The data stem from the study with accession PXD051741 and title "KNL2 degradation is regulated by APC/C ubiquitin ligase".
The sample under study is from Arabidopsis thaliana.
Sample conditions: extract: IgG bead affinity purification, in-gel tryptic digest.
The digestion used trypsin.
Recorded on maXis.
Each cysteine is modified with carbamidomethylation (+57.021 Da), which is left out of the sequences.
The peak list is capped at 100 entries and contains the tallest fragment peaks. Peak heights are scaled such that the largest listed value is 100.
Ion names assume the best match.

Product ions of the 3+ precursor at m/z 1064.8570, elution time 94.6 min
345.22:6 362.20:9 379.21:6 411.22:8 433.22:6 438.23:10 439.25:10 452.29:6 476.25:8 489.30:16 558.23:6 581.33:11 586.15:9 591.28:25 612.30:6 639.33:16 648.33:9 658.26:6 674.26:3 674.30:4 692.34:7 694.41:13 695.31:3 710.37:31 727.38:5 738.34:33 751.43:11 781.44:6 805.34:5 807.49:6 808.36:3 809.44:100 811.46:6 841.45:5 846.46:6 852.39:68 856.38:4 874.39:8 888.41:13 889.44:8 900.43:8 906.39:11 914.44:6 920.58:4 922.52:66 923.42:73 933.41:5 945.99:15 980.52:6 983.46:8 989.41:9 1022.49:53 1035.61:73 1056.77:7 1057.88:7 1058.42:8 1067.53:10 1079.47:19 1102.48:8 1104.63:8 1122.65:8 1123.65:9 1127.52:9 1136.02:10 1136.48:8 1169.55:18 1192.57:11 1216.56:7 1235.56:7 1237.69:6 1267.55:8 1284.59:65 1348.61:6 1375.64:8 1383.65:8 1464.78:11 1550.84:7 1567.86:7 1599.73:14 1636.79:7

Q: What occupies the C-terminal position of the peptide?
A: Lysine [K].

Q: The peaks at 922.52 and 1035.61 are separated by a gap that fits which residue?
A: Observed 113.09, residue mass 113.08, matched to leucine or isoleucine (L/I).

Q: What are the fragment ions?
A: 362.20 -> y3, 411.22 -> internal PLAE, 439.25 -> b4, 476.25 -> y4, 581.33 -> internal PLAEAV, 639.33 -> b6, 692.34 -> y12(2+), 710.37 -> b7, 738.34 -> y6, 781.44 -> a8, 809.44 -> b8, 852.39 -> y7, 906.39 -> y8-17, 922.52 -> b9, 923.42 -> y8, 1022.49 -> y9, 1035.61 -> b10, 1079.47 -> y19(2+), 1104.63 -> b11-18, 1122.65 -> b11, 1123.65 -> b11 iso1, 1136.02 -> y20(2+), 1169.55 -> y10, 1192.57 -> y21(2+), 1267.55 -> y11-17, 1284.59 -> y11, 1383.65 -> y12, 1599.73 -> y14

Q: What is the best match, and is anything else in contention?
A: {"LDPLAEAVLLSDLDQDTVDFVANFDNSQK": "very high"}

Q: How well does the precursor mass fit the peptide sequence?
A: Calculated m/z 1064.8576 implies an error of -0.6 ppm.

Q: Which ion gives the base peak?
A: Ion: b8. m/z: 809.44. Corresponds to the first 8 residues (LDPLAEAV), charge 1+.

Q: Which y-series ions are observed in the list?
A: y3, y4, y6, y7, y8, y9, y10, y11, y12, y14, y19, y20 and y21.

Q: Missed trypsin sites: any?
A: No site was missed.